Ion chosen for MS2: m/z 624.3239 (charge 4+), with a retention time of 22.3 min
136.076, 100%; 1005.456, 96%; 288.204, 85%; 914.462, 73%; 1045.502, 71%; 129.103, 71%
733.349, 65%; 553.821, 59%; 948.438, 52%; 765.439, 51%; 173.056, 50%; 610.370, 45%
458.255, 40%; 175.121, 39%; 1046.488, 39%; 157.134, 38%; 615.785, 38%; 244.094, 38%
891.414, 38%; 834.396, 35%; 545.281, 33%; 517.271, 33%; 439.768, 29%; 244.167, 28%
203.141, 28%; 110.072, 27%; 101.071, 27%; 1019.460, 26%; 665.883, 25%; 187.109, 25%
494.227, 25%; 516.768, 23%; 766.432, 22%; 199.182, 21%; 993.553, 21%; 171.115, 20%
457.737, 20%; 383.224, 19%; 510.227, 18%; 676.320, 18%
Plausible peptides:
1. TTVHSYTNDQQILDLPHKDLR (prob. 0.90)
Modifications: none
Molecular formula: C108H172N32O36
Error: +2.1 ppm
Explained intensity: 35%
Bond coverage: 8 of 20
Observed mass: 2493.266 Da
Cleavage: one end was not made by the enzyme
Assigned peaks: 175.12 [y1 +R]; 288.20 [y2 +L]; 765.44 [y6]; 383.22 [y6²⁺]; 439.77 [y7²⁺ +L]; 993.55 [y8 +D]; 553.82 [y9²⁺ +L]; 610.37 [y10²⁺ +I]; 1019.46 [b9]; 510.23 [b9²⁺]; 665.88 [y11-NH3²⁺]; 101.07 [Q immonium]; 110.07 [H immonium]; 136.08 [Y immonium]

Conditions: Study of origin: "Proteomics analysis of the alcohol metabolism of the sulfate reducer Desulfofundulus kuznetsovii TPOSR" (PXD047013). Derived from Desulfofundulus sp. TPOSR. Sample conditions: strain: TPOSR (DSM 110707); genome: GCF_011393055.1; material: cells; treatment: lactate (20 mM) as electron donor; time: mid-exponential phase. Protease used: trypsin. Note that the data were acquired on Orbitrap Exploris 480 with HCD fragmentation.